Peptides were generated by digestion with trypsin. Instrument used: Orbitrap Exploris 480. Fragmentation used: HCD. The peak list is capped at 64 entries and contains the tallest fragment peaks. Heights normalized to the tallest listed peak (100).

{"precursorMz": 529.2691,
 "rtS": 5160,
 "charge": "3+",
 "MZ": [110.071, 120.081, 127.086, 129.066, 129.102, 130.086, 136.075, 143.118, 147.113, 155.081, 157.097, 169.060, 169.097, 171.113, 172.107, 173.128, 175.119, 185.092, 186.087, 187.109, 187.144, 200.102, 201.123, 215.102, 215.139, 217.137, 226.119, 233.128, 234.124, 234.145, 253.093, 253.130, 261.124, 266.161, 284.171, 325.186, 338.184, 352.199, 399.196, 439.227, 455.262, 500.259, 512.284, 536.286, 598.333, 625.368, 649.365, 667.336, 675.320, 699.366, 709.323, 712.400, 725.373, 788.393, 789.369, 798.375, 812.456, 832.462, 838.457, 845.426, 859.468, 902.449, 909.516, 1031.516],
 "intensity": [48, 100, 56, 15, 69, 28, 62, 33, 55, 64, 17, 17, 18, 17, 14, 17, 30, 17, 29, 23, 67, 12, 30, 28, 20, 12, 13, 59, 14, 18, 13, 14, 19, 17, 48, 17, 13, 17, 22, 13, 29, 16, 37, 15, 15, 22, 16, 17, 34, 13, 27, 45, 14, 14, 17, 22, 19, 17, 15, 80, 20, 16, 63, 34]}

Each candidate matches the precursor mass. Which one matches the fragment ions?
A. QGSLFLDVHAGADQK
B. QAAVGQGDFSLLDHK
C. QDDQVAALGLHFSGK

Result: B, QAAVGQGDFSLLDHK.

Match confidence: high
Fragment annotation:
110.071,imm. H
120.081,imm. F
129.102,y_1-H2O
130.086,y_1-NH3
147.113,y_1
172.107,a_2
200.102,b_2
253.130,b_3-H2O
266.161,y_2-H2O
284.171,y_2
352.199,b_4-H2O
399.196,y_3
439.227,y_12 3+
512.284,y_4
625.368,y_5
709.323,b_8-H2O
712.400,y_6
859.468,y_7
1031.516,y_9